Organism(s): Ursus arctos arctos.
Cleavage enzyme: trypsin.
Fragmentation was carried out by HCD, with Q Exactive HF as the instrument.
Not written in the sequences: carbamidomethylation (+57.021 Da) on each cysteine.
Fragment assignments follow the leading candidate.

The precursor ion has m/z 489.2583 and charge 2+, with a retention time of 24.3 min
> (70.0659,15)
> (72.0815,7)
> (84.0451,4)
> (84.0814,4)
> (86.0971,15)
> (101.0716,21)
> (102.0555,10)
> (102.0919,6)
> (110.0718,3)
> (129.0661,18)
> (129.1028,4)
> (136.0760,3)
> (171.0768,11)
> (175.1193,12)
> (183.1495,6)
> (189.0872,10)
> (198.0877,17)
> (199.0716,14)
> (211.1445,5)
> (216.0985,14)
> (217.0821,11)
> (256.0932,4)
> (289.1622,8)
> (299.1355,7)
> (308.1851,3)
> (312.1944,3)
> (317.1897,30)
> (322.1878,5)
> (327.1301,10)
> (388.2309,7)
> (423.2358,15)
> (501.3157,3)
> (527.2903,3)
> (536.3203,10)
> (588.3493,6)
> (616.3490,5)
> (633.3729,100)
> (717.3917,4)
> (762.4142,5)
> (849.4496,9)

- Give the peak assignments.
  175.1193 y1 +R, 322.1878 y2 +F, 423.2358 y3 +T, 536.3203 y4 +L, 633.3729 y5 +P, 317.1897 y5²⁺, 762.4142 y6 +E, 849.4496 y7 +S, 129.0661 b2 +GA, 216.0985 b3 +S, 616.3490 y5-NH3, 308.1851 y5-H2O²⁺, 198.0877 b3-H2O, 327.1301 b4-H2O, 101.0716 a2, 183.1495 int. PL-CO, 189.0872 int. SE-CO, 199.0716 int. SE-H2O, 211.1445 int. PL, 217.0821 int. SE, 312.1944 int. PLT, 70.0659 imm P, 84.0451 imm E-H2O, 86.0971 imm L/I, 102.0555 imm E

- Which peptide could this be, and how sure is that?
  {"GASEPLTFR": "99%"}

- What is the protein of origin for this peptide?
  Corticosteroid-binding globulin (Serpina6, B2D1U1), residues 370 to 378 (other genes whose proteins hold it: 3).

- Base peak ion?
  Ion: y5. m/z: 633.3729. Corresponds to the last 5 residues (PLTFR), charge 1+.